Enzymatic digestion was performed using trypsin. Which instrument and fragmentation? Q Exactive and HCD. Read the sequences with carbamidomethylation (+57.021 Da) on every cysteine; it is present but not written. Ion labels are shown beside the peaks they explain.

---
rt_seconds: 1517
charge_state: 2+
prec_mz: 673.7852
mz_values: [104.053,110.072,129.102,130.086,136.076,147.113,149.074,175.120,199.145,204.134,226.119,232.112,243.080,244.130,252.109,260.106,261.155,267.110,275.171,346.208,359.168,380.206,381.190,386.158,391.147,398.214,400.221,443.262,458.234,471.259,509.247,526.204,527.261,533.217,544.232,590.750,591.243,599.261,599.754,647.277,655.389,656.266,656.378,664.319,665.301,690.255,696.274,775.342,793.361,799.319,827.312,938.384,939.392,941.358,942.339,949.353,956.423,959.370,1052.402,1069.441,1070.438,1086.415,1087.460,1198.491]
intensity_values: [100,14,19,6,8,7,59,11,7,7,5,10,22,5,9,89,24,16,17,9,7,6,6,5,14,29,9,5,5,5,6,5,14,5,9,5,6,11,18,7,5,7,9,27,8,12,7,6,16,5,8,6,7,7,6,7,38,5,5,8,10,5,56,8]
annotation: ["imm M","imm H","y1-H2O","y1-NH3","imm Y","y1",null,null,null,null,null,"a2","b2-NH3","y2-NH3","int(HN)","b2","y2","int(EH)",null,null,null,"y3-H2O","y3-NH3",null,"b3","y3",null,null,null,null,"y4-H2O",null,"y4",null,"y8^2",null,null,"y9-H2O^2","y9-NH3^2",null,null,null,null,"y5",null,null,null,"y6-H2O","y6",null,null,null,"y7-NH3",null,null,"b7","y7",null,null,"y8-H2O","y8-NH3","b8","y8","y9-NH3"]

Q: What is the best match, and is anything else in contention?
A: MQMYEHEHNK (99%)

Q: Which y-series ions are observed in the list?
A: y1, y2, y3, y4, y5, y6, y7 and y8.

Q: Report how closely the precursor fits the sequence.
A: The calculated m/z equals 673.7844; accordingly, the error equals +1.1 ppm.

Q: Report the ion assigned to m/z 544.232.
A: That peak, m/z 544.232, is y8^2: the last 8 residues (MYEHEHNK), charge 2+.

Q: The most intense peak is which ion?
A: m/z 104.053 is imm M: the immonium ion of methionine.